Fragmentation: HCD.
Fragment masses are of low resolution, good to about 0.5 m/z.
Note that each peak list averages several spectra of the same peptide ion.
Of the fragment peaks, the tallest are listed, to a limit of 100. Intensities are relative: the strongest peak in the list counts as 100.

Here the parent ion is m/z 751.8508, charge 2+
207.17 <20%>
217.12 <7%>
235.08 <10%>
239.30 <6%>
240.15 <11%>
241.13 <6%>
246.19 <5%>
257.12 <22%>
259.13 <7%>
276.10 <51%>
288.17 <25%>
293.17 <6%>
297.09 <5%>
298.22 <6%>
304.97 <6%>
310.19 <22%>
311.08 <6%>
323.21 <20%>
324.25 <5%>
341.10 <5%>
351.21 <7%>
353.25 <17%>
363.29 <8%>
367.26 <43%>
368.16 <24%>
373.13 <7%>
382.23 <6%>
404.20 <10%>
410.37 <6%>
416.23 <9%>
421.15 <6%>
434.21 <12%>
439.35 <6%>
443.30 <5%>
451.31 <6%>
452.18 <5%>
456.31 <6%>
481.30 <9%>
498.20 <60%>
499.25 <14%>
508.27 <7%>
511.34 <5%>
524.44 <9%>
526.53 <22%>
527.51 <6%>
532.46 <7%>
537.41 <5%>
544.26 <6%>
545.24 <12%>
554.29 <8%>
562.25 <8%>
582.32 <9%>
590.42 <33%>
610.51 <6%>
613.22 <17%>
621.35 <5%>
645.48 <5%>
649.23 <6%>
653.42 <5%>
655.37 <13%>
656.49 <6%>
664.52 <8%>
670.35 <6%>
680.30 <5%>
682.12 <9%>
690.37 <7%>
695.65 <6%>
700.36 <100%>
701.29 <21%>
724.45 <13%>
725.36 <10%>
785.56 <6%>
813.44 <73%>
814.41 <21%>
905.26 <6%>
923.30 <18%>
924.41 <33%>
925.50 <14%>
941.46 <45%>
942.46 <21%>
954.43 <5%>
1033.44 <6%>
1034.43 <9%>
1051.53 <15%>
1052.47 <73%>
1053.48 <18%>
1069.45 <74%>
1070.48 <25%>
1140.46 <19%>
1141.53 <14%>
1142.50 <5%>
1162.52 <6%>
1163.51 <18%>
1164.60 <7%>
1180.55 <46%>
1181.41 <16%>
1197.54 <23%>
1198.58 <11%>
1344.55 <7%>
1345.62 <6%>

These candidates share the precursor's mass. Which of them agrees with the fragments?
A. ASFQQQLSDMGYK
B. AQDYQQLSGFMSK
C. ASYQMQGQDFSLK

It's A: ASFQQQLSDMGYK.

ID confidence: very strong, 99%
Ion assignments:
mz,ion
288.17,b3-H2O
293.17,y2-NH3
310.19,y2
367.26,y3
416.23,b4-H2O
434.21,b4
481.30,y4-NH3
498.20,y4
499.25,y4 iso1
544.26,b5-H2O
545.24,b5-NH3
562.25,b5
590.42,y10-H2O 2+
613.22,y5
690.37,b6
700.36,y6
701.29,y6 iso1
813.44,y7
814.41,y7 iso1
924.41,y8-NH3
925.50,y8-NH3 iso1
941.46,y8
942.46,y8 iso1
1051.53,y9-H2O
1052.47,y9-NH3
1053.48,y9-NH3 iso1
1069.45,y9
1070.48,y9 iso1
1180.55,y10-NH3
1181.41,y10-NH3 iso1
1197.54,y10
1198.58,y10 iso1
1344.55,y11
1345.62,y11 iso1